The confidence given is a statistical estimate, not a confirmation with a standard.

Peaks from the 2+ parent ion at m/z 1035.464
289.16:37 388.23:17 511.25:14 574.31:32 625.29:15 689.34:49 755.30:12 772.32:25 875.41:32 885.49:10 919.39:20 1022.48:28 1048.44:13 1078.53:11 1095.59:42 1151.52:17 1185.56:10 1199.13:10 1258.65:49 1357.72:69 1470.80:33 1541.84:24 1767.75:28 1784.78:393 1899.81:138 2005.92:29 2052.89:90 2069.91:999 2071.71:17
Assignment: GIDPQNM[Oxidation]FEFWDWVGGR (99%)
Molecular formula: C95H128N24O27S
Matched intensity: 83%
Backbone bonds with an ion: 12 of 16
Taxon: Mus musculus
Precursor neutral mass: 2068.913 Da
Specificity: one end was not made by the enzyme
Stretches of unproven order: G1-I2, P4-Q5, G15-R17
Annotation:
2069.91	precursor
1784.78	y14
1899.81	y15
689.34	y6
289.16	y3
574.31	y5
875.41	y7
1767.75	y14-NH3
1022.48	y8
772.32	b7
919.39	b8
388.23	y4
1151.52	y9
625.29	b6
511.25	b5
1048.44	b9
755.30	b7-NH3

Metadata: In terms of species, the sample is from Mus musculus. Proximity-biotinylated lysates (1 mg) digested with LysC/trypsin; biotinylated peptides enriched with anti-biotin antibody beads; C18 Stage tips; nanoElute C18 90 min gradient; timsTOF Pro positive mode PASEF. Sample conditions: treatment: proximity-dependent biotinylation of Lima1 interactors; extract: anti-biotin antibody enrichment of biotinylated peptides. Digestion enzyme: trypsin. Data were collected on timsTOF Pro. Note that fragments of known charge are reported as if singly charged.